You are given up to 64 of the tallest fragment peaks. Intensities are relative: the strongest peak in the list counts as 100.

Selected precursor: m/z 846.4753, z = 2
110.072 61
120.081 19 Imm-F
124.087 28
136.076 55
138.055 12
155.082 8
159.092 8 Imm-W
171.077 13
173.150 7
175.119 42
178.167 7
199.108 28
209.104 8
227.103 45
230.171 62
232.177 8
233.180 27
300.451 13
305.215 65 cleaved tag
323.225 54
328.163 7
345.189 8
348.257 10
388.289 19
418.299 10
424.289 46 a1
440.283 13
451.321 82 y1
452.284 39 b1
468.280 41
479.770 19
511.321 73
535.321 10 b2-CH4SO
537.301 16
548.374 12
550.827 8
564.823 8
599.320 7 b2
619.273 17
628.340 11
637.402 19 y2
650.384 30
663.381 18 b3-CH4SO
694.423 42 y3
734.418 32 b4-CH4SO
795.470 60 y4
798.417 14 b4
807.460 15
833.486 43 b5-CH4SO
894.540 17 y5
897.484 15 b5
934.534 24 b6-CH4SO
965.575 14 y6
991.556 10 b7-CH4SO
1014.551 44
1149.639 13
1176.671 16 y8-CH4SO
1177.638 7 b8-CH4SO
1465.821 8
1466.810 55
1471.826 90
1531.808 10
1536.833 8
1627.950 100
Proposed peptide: [+304.2071]-FM[+15.9949]QAVTGWK[+304.2071]
P(correct): 99%
Lower-ranked matches: none in contention
Chemical formula: C66[13C]14H124N14[15N]4O19S; Mass error: -0.1 ppm; Share of listed intensity explained: 35%; Cleavages seen: 8 of 8; Protein match: Angiotensinogen (AGT, P01019); Residues: 245-253; Measured neutral mass: 1690.936 Da

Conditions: Material from Homo sapiens was analysed. Heart tissue reduced/alkylated (TCEP, chloroacetamide), SP3 Lys-C/trypsin digestion, TiO2 then Fe-NTA phosphopeptide enrichment, TMTpro labelling, high-pH reversed-phase fractionation into 12 fractions, nanoLC C18 on Q Exactive HF-X, DDA top15 HCD. Proteolysis: trypsin. For these measurements the instrument was Q Exactive HF-X. Processing: isotope clusters collapsed and converted to charge 1; other peaks left as measured.